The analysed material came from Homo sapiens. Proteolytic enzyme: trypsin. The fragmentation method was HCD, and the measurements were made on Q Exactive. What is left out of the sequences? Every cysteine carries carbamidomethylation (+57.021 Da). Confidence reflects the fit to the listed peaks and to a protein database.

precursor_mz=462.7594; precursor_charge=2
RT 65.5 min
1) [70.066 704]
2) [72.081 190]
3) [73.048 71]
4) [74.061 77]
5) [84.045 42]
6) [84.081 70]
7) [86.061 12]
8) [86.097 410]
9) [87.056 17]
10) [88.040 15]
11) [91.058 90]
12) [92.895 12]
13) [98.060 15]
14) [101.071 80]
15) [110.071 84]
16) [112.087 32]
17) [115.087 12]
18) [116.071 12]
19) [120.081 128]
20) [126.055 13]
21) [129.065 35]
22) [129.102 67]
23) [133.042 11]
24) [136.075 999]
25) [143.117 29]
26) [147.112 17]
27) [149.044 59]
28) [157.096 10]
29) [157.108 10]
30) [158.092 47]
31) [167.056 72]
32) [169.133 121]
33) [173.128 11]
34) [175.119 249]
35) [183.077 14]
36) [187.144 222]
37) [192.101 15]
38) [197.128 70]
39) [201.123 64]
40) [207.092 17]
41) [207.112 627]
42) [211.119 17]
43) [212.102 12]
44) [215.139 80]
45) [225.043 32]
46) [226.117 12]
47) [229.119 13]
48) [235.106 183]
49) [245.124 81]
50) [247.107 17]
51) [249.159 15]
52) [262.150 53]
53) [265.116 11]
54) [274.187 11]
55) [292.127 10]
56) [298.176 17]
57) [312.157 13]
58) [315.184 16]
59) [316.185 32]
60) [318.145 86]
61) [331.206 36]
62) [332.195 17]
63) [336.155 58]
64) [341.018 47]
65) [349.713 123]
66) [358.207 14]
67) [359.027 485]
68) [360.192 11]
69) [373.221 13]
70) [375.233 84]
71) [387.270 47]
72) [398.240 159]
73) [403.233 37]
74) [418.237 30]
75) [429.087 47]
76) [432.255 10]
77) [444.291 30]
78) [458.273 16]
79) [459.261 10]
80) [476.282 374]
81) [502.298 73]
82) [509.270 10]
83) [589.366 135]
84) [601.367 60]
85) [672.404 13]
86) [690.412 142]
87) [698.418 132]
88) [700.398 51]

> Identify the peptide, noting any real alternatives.
AYTITISR, probability 99%

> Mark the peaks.
  175.12 y1 +R
  262.15 y2 +S
  375.23 y3 +I
  476.28 y4 +T
  589.37 y5 +I
  690.41 y6 +T
  235.11 b2 +AY
  336.16 b3 +T
  157.11 y1-18
  158.09 y1-17
  245.12 y2-17
  358.21 y3-17
  458.27 y4-18
  672.40 y6-18
  418.24 y7-18^2+
  318.15 b3-18
  207.11 a2
  173.13 int(IS-28)
  187.14 int(TI-28)
  197.13 int(TI-18)
  201.12 int(IS)
  215.14 int(TI)
  247.11 int(YT-18)
  265.12 int(YT)
  298.18 int(TIT-18)
  316.19 int(TIT)
  74.06 imm T
  86.10 imm L/I
  112.09 imm R-17
  136.08 imm Y

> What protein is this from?
Inter-alpha-trypsin inhibitor heavy chain H6 (ITIH6, Q6UXX5), residues 1154 to 1161.

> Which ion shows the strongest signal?
m/z 136.075 is imm Y: the immonium ion of tyrosine.